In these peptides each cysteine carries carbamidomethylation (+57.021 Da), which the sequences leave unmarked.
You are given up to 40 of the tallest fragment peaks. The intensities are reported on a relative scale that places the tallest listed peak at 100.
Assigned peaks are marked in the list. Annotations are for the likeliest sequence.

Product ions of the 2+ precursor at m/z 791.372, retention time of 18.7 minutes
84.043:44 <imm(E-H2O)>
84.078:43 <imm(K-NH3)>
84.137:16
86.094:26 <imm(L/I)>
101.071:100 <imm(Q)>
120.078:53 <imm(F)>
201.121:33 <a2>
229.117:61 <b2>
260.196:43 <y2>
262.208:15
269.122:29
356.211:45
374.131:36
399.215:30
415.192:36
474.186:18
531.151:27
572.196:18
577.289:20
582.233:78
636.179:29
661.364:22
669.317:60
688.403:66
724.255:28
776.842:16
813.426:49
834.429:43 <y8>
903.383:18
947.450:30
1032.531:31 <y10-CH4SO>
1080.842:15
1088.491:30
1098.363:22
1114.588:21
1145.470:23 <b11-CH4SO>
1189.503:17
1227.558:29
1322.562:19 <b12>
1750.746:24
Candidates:
#1 DLQEDFM(+15.99)GGAEIIK [uncertain, 60%]
Measured neutral mass: 1580.729 Da

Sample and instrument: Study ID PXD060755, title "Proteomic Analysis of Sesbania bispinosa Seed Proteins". Seeds ground, Tris-HCl extraction, ammonium sulfate precipitation (30/60/90%), SDS-PAGE, in-gel carbamidomethylation and trypsin digestion; nano-LC chip C8 reversed phase, positive mode DDA on Agilent 6540 Q-TOF. Sample details: organism: Sesbania bispinosa; material: seed; extract: Tris-HCl buffer extract, ammonium sulfate precipitated, SDS-PAGE in-gel tryptic digest. The enzyme used for digestion was trypsin. The instrument in this experiment was 6540 Q-TOF LC/MS.